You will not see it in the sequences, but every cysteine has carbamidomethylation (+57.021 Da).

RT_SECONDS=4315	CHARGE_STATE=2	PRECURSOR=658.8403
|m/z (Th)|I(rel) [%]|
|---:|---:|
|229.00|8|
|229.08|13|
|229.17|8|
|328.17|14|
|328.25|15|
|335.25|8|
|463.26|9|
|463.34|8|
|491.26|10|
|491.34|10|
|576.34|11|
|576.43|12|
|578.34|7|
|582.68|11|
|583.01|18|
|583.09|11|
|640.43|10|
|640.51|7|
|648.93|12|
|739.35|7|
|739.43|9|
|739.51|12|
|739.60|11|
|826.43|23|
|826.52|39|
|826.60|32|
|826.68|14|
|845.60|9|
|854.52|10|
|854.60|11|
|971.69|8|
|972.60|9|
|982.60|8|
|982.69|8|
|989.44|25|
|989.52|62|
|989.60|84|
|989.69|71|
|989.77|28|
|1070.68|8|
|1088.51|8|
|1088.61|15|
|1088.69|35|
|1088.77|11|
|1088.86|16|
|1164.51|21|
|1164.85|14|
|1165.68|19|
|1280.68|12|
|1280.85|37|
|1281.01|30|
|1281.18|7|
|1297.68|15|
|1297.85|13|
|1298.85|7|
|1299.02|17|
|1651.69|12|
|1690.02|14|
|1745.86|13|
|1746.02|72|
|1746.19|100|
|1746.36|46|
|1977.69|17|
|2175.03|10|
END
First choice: DLVYSYLQSTK 90%
Elemental formula: C60H93N13O20
Mass error: +0.0 ppm
Intensity explained: 23%
Bonds covered: 7 of 10
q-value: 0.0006
Protein match: RNAP delta factor (TS59_0155, A0AAE2EI03)
Peptide ends: one end was not made by the enzyme
Order taken from the database: D1-L2, S9-K11
Peak annotations: 335.25 y(3); 463.26 y(4); 576.43 y(5); 739.51 y(6); 826.52 y(7); 989.60 y(8); 1088.69 y(9); 229.08 b(2); 328.25 b(3); 491.34 b(4); 578.34 b(5); 854.60 b(7); 982.60 b(8); 971.69 y(8)-H2O; 972.60 y(8)-NH3; 1070.68 y(9)-H2O

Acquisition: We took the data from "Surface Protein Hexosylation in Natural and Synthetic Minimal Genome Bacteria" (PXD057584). Species listed for the study: Mycoplasmoides genitalium G37 and Mycoplasma mycoides subsp. capri str. GM12. Conditions of this sample: strain: JCVI-Syn3A; material: membrane-enriched cell fraction; genotype: synthetic minimal genome; medium: SP4 medium with 3 mg/mL maltose; time: stationary phase; extract: trypsin/Lys-C digest, C18 cleanup. The sample was digested using trypsin. The instrument used was LTQ Orbitrap Velos Pro. Fragments were measured at unit resolution, so match them within 0.5 m/z.